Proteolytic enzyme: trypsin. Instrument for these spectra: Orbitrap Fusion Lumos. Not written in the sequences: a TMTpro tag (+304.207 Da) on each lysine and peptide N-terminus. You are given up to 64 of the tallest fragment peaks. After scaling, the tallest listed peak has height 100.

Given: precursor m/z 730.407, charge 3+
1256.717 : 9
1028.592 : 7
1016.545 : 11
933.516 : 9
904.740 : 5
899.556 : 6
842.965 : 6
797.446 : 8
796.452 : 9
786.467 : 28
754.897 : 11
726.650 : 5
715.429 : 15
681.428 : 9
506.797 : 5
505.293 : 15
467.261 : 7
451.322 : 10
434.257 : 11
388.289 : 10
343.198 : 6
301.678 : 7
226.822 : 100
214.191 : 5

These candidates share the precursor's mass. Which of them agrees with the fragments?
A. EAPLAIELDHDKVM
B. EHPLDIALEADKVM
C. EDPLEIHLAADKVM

Answer: A

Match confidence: 0.99
Peak labels:
- 681.428: y3
- 796.452: y4
- 933.516: y5
- 467.261: y5++
- 842.965: y12++
- 434.257: b1
- 505.293: b2
- 715.429: b4
- 786.467: b5
- 899.556: b6
- 1028.592: b7
- 754.897: b11++